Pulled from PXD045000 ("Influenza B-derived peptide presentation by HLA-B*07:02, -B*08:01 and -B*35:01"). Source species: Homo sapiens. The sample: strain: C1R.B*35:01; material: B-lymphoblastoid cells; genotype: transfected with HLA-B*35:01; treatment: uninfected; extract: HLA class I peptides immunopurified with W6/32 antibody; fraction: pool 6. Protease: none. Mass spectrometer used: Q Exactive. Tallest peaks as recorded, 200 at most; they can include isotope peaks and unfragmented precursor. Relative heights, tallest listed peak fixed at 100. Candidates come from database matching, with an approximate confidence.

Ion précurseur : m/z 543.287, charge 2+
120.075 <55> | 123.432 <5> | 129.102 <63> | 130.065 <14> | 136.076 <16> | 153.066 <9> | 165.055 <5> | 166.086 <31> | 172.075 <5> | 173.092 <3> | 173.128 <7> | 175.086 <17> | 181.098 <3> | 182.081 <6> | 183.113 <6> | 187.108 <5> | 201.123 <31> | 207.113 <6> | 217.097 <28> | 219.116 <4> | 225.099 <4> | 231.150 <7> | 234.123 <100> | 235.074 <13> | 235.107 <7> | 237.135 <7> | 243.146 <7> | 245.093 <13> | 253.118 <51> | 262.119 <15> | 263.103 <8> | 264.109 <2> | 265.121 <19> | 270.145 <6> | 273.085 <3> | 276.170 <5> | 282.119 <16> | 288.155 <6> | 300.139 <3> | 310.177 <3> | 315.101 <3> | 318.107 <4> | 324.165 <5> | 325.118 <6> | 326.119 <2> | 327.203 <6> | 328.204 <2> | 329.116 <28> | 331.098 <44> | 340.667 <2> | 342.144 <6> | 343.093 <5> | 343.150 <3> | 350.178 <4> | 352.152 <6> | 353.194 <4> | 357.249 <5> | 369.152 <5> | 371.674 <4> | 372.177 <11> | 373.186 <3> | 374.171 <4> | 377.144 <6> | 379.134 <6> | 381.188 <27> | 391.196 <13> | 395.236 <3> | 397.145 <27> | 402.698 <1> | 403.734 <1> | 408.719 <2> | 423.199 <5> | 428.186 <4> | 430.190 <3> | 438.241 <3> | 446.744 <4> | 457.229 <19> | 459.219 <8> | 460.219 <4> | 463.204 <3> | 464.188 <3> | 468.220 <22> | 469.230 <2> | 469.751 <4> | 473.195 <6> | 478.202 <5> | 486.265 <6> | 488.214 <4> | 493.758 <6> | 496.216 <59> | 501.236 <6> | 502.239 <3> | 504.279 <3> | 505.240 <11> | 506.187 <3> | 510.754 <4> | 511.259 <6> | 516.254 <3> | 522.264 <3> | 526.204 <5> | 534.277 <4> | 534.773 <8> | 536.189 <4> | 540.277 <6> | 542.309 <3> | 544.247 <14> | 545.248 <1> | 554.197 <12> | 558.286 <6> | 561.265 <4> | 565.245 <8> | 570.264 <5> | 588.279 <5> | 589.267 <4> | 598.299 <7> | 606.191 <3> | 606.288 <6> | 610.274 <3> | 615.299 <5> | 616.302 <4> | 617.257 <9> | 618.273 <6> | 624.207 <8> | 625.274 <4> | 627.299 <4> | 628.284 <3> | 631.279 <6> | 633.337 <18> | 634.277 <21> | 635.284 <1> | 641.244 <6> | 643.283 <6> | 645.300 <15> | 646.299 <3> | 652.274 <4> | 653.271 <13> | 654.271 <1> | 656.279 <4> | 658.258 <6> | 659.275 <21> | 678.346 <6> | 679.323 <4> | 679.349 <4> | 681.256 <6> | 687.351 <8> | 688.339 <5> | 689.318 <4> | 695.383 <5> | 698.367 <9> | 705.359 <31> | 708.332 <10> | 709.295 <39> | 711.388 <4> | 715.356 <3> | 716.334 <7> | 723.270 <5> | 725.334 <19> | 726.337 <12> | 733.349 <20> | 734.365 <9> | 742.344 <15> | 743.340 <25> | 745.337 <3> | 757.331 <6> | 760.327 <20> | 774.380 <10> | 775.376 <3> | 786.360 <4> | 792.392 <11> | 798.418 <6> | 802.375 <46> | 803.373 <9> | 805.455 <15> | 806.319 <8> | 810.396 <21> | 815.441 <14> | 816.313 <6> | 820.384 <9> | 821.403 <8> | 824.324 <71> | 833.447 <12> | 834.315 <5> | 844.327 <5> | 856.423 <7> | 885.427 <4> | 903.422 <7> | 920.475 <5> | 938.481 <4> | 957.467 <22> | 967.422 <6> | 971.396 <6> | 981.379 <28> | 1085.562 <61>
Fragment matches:
ion	m/z
y1 +F	166.086
y2 +S	253.118
y7	810.396
y8 +F	957.467
b2 +KF	276.170
b3 +D	391.196
b4 +N	505.240
b5 +K	633.337
b7 +TV	833.447
b8 +S	920.475
y2-H2O	235.107
y6-NH3	678.346
y7-H2O	792.392
b3-H2O	373.186
b3-NH3	374.171
b4-NH3	488.214
b7-H2O	815.441
b7-NH3(2+)	408.719
a7	805.455
parent-H2O(2+)	534.277
parent-NH3(2+)	534.773
parent	1085.562
y6-NH3+i	679.349
First choice: KFDNKTVSF (highly likely, 90%)
Mods: none
Formula: C50H76N12O15
Backbone bonds with an ion: 7 of 8
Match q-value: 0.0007
Measured neutral mass: 1084.559 Da
Another precursor seems to contribute: NFDGSHVYM[Oxidation]/2 at m/z 543.22, with b2 262.119, y2 329.116, b3 377.144, y3 428.186, y4 565.245, y5 652.274, b6 658.258, y6 709.295, y7 824.324, y8 971.396